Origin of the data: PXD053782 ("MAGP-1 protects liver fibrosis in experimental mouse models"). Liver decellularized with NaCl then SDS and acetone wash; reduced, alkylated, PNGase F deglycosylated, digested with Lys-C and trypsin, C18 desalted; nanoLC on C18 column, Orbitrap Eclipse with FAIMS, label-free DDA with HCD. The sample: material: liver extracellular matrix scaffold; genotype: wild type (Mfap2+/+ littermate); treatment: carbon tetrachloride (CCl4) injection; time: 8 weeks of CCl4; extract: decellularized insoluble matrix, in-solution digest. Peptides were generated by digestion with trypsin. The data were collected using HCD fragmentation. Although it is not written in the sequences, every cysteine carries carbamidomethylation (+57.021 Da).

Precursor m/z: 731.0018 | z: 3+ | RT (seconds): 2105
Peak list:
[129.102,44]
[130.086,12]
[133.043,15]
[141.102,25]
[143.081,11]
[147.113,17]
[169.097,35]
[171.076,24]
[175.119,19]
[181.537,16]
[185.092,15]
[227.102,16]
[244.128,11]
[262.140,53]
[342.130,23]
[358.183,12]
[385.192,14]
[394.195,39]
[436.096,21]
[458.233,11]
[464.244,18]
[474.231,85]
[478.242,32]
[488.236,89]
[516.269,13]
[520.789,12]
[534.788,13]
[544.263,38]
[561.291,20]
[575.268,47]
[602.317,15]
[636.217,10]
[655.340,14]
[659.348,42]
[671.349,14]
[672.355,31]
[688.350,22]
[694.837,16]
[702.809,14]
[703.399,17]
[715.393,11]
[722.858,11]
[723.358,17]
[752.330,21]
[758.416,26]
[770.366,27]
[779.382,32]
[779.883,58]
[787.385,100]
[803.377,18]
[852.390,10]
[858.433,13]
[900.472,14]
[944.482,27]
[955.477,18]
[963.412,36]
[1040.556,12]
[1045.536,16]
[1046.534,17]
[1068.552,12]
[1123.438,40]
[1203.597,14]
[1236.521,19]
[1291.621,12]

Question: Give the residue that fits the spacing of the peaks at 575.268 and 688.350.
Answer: Difference 113.082, in line with leucine or isoleucine (L/I) (residue mass 113.084).

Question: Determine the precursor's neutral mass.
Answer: Using (m/z − 1.00728) × 3, the mass is 2189.984 Da.

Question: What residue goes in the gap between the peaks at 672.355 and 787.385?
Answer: The interval measures 115.030 and matches aspartate (D), residue mass 115.027.

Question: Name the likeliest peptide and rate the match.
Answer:
* RNSWKDPALCCDLSPEDK, probability 0.99

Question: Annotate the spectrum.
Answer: b6 = 787.385; y4 = 488.236; y2 = 262.140; y5 = 575.268; y1-18 = 129.102; y9 = 1123.438; b6(2+) = 394.195; b4 = 544.263; y8 = 963.412; int PA = 169.097; b8(2+) = 478.242; b5 = 672.355; b6-17 = 770.366; int PA-28 = 141.102; int PED = 342.130; y6 = 688.350; int CCD = 436.096; b12(2+) = 752.330; y10 = 1236.521; y7 = 803.377; b8 = 955.477; y1 = 147.113; int PE = 227.102; int SP = 185.092; imm(C(cam)) = 133.043; b6-18(2+) = 385.192; b5-17 = 655.340; y12(2+) = 702.809; b9(2+) = 534.788; a4 = 516.269; b3 = 358.183; b9 = 1068.552; y1-17 = 130.086; y2-18 = 244.128; b14(2+) = 852.390

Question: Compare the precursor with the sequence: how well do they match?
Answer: The calculated m/z comes out at 731.0017, for an error of +0.1 ppm.

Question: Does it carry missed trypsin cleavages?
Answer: 2: after R1 and K5.

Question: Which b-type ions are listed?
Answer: b3, b4, b5, b6, b8, b9, b12 and b14.